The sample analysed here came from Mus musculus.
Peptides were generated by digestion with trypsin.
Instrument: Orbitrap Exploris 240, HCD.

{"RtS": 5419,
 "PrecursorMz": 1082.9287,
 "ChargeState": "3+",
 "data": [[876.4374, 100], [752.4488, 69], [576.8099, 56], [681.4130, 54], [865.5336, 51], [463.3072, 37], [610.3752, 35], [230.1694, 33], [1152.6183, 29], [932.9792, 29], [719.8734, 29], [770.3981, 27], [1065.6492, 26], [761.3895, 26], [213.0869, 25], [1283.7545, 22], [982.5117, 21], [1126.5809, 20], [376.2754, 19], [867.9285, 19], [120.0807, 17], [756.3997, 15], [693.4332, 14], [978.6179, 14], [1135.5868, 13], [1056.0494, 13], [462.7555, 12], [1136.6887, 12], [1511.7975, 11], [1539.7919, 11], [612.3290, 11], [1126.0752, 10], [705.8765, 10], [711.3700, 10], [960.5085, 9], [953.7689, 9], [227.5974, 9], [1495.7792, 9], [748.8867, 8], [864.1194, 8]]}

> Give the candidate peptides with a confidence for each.
[+229.1629]-RGIHC[+57.0215]AIDASQTPDIVFASILAAFSK[+229.1629]
Certainty: 99%

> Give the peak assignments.
mz,ion
376.28,y1
463.31,y2
610.38,y3
681.41,y4
752.45,y5
865.53,y6
978.62,y7
1065.65,y8
1136.69,y9
1283.75,y10
693.43,b4
462.76,b6²⁺
1152.62,b8
576.81,b8²⁺
612.33,b9²⁺
719.87,b11²⁺
1539.79,b12
770.40,b12²⁺
876.44,b14²⁺
932.98,b15²⁺
982.51,b16²⁺
1056.05,b17²⁺
1135.59,b8-NH3
761.39,b12-H2O²⁺
867.93,b14-NH3²⁺
1126.08,b19-H2O²⁺
1511.80,a12
213.09,internal PD
120.08,imm F
230.17,intact tag
1126.58,b19-H2O²⁺ isotope

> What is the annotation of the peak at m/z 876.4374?
m/z 876.4374 is labelled b14²⁺, which refers to the first 14 residues (RGIHCAIDASQTPD), charge 2+.